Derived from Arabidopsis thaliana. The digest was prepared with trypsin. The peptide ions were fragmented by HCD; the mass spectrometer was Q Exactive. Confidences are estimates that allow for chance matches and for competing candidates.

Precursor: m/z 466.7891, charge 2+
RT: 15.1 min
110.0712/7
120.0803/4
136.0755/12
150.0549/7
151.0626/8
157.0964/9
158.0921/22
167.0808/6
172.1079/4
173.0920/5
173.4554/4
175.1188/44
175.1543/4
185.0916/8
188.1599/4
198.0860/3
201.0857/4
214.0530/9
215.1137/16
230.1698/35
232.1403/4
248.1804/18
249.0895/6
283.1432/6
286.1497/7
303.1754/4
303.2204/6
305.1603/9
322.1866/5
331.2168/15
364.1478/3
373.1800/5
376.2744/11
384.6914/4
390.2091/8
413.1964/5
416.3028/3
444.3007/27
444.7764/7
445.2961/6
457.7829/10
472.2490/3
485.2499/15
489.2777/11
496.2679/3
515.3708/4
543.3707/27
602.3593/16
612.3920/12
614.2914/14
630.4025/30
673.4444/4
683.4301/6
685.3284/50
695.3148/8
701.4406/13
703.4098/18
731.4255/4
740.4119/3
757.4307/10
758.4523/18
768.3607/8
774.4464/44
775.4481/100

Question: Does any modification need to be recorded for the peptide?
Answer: Yes, this peptide carries a TMT 6/10/11-plex tag on the N-terminus.

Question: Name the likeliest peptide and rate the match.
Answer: [+229.1629]-TLVSAGR
Conf.: very strong

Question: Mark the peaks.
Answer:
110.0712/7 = none
120.0803/4 = none
136.0755/12 = none
150.0549/7 = none
151.0626/8 = none
157.0964/9 = none
158.0921/22 = y1-NH3
167.0808/6 = none
172.1079/4 = none
173.0920/5 = none
173.4554/4 = none
175.1188/44 = y1
175.1543/4 = none
185.0916/8 = none
188.1599/4 = none
198.0860/3 = none
201.0857/4 = none
214.0530/9 = none
215.1137/16 = y2-NH3
230.1698/35 = cleaved tag
232.1403/4 = y2
248.1804/18 = none
249.0895/6 = none
283.1432/6 = none
286.1497/7 = y3-NH3
303.1754/4 = y3
303.2204/6 = a1
305.1603/9 = none
322.1866/5 = none
331.2168/15 = b1
364.1478/3 = none
373.1800/5 = y4-NH3
376.2744/11 = none
384.6914/4 = none
390.2091/8 = y4
413.1964/5 = none
416.3028/3 = a2
444.3007/27 = b2
444.7764/7 = none
445.2961/6 = none
457.7829/10 = parent-H2O²⁺
472.2490/3 = y5-NH3
485.2499/15 = none
489.2777/11 = y5
496.2679/3 = none
515.3708/4 = a3
543.3707/27 = b3
602.3593/16 = y6
612.3920/12 = b4-H2O
614.2914/14 = none
630.4025/30 = b4
673.4444/4 = a5
683.4301/6 = b5-H2O
685.3284/50 = none
695.3148/8 = none
701.4406/13 = b5
703.4098/18 = none
731.4255/4 = none
740.4119/3 = none
757.4307/10 = none
758.4523/18 = b6
768.3607/8 = none
774.4464/44 = none
775.4481/100 = none

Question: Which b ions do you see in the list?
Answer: b1, b2, b3, b4, b5 and b6.